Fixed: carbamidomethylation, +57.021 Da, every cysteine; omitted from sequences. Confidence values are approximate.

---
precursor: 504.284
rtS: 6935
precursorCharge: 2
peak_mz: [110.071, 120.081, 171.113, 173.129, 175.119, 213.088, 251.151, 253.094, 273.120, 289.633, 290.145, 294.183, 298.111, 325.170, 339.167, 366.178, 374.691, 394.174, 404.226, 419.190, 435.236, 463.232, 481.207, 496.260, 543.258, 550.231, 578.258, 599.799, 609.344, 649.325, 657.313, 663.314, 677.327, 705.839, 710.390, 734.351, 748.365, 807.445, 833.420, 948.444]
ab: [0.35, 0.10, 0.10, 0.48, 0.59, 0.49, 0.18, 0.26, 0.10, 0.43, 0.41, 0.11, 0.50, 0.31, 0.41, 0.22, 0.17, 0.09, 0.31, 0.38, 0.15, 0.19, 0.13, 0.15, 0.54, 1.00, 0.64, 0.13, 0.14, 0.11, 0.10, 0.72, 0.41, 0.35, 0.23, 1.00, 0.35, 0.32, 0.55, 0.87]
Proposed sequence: SIPTIMAFK
Chance of being right: 0.90
Competing matches: none found
Molecular formula: C47H78N10O12S; Matched intensity: 13%; Cleavages seen: 5 of 8; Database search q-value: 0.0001; From protein: Thioredoxin (trxB1, L7N664); Residues: 71-79; Observed mass: 1006.553 Da; Residues whose order the peaks leave open: S1-I2, M6-A7, F8-K9
Explained peaks: 120.081 is immonium F; 173.129 is a2; 294.183 is y2; 404.226 is y7++; 496.260 is y4; 609.344 is y5; 710.390 is y6; 807.445 is y7
Looks chimeric with: VPDIHDVALMEDR, 3+, precursor 503.92. Ions: 175.119 is y1; 290.145 is y2; 419.190 is y3; 550.231 is y4; 663.314 is y5; 677.327 is b6; 734.351 is y6; 833.420 is y7; 948.444 is y8

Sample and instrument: The sample analysed here came from Mycobacterium tuberculosis H37Rv. Peptides were generated by digestion with trypsin. Source instrument: Orbitrap Eclipse.